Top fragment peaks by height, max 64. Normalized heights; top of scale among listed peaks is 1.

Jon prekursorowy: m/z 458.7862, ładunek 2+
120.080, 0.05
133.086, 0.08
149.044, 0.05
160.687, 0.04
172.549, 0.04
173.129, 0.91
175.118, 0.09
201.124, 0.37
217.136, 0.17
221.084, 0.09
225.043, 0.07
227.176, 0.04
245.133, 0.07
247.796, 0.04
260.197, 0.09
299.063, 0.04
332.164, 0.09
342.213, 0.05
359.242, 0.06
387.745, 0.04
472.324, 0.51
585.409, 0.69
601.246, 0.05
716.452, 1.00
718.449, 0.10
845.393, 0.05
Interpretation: SLMLLLAR
Match confidence: 98%
Next best: none close
Modifications: none
Elemental formula: C41H77N11O10S
Calculated monoisotopic mass: 915.5576 Da
Error: +0.3 ppm
Intensity explained: 83%
Backbone bonds with an ion: 5 of 7
Stretches of unproven order: S1-L2, L6-A7
Fragment matches:
716.452 y6
173.129 a2
585.409 y5
472.324 y4
201.124 b2
217.136 internal LM-CO
175.118 y1
332.164 b3
245.133 internal LM
359.242 y3
342.213 y3-NH3
227.176 internal LL

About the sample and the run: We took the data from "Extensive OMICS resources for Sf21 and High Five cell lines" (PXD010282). Species listed for the study: Spodoptera frugiperda and Trichoplusia ni. Recorded for this sample: strain: High Five; material: cells; extract: tryptic peptides, high pH reversed-phase prefractionated; method: MaxQuant Andromeda peak list, HCD FTMS. Cleavage enzyme: trypsin. Processing: isotope clusters collapsed and converted to charge 1; other peaks left as measured.